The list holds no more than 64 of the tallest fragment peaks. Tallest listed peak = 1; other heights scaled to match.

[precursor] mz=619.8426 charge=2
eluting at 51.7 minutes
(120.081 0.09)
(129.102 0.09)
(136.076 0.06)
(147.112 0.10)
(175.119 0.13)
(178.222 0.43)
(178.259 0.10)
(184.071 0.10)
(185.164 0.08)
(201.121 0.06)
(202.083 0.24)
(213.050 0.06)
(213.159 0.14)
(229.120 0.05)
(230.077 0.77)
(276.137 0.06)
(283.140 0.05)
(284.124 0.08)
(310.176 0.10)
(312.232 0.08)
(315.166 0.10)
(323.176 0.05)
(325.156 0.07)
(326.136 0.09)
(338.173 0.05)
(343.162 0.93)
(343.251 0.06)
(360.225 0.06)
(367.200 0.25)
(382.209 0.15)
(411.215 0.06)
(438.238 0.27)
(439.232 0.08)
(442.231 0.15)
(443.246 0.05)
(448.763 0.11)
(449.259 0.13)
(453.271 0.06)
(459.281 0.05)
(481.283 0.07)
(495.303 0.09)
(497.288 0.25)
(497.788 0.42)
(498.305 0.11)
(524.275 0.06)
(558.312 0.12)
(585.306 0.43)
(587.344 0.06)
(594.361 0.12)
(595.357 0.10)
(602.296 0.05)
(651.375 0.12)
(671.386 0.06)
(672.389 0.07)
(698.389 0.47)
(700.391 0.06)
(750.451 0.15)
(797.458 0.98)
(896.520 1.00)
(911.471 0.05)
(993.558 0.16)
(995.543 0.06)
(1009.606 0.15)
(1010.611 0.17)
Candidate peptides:
1. NDLVVIFAGYK [0.99]
Modifications: none | Molecular formula: C59H91N13O16 | Mass error: -0.0 ppm | Share of listed intensity explained: 65% | Bonds covered: 9 of 10 | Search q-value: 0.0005 | Precursor neutral mass: 1237.671 Da
Labelled peaks:
y8 896.52
y7 797.46
b3 343.16
b2 230.08
y6 698.39
y5 585.31
y4 438.24
y3 367.20
a2 202.08
y9 13C 1010.61
b4 442.23
y9 1009.61
int LV 213.16
y8^2+ 448.76
y1 147.11
y2 310.18
a3 315.17
b3-17 326.14
y1-18 129.10
F immonium 120.08
int LVV 312.23
int LV-28 185.16
b3-18 325.16
b2-17 213.05
Y immonium 136.08
b5-17 524.28
int FAG 276.14
int DL 229.12

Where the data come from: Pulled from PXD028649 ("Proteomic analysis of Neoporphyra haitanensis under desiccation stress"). The sample material stems from Pyropia haitanensis. Sample conditions: material: thalli; treatment: desiccation to 5% relative water content. The protein sample was treated with trypsin for digestion. Run on Orbitrap Fusion Lumos, fragmented with HCD.